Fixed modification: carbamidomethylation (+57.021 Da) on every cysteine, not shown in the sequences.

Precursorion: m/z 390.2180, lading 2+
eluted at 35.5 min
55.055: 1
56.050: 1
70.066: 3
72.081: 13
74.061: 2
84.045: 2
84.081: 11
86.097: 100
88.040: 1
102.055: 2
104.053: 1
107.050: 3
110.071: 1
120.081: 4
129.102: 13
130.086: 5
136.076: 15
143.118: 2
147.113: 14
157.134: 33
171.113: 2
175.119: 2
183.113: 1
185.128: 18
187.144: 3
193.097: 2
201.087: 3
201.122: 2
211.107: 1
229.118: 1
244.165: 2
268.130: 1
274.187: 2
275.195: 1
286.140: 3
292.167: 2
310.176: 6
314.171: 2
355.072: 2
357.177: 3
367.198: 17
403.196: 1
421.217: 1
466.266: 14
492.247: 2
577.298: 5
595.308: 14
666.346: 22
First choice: LAEVGYK 0.99
Modifications: none | Chemical formula: C36H58N8O11 | Calculated monoisotopic mass: 778.4225 Da | Mass error: -1.4 ppm | Explained intensity: 88% | Cleavages seen: 6 of 6 | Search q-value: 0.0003 | Observed mass: 778.421 Da | Residues the ladder does not order: none
Marked peaks: y1 147.11; y2 310.18; y3 367.20; y4 466.27; y5 595.31; y6 666.35; b2 185.13; b3 314.17; y1-H2O 129.10; y1-NH3 130.09; y2-H2O 292.17; y5-H2O 577.30; a2 157.13; internal-AE 201.09; internal-EV-CO 201.12; internal-EV-H2O 211.11; internal-EV 229.12; internal-EVG-H2O 268.13; internal-EVG 286.14; internal-AEVG 357.18; imm. V 72.08; imm. E-H2O 84.05; imm. K-NH3 84.08; imm. L/I 86.10; imm. E 102.06; imm. Y 136.08

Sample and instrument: Sample origin: Segatella baroniae B14. Sample conditions: strain: B14; material: cells; medium: M2-B. Proteolysis was carried out with trypsin. Acquisition details: instrument Q Exactive HF, fragmentation HCD.